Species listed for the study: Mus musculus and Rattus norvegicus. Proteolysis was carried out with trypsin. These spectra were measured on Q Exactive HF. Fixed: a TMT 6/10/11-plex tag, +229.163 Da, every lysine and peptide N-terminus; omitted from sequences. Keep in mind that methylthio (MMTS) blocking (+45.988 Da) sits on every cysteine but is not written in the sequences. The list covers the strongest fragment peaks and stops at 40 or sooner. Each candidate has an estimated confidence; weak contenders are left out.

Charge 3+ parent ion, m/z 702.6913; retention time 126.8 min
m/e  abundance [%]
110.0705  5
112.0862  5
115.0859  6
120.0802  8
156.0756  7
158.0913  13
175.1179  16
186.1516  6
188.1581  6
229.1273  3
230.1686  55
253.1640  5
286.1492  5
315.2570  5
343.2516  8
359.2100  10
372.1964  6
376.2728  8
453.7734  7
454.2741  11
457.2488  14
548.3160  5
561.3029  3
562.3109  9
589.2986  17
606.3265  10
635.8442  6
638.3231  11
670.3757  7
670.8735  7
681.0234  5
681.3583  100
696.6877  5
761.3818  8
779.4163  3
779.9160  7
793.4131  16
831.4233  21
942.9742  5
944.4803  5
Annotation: 112.0862 [imm R-NH3], 158.0913 [y1-NH3], 175.1179 [y1], 229.1273 [y2-NH3], 230.1686 [cleaved tag], 286.1492 [y3-NH3], 359.2100 [b1], 457.2488 [y5-CH4SO], 561.3029 [a3], 589.2986 [b3], 606.3265 [b8-H2O++], 638.3231 [y11++], 681.3583 [parent-CH4SO+++], 696.6877 [parent-H2O+++], 793.4131 [b11++], 831.4233 [b5]
Proposed peptide: ETELELREQLDM[Oxidation]AGAR
Chance of being right: 90%
Runners-up: none found
Molecular formula: C84[13C]4H149N24[15N]O32S
Precursor mass error: -5.0 ppm
Residues the ladder does not order: T2-E3, L4-E5, L6-D11, M12-A15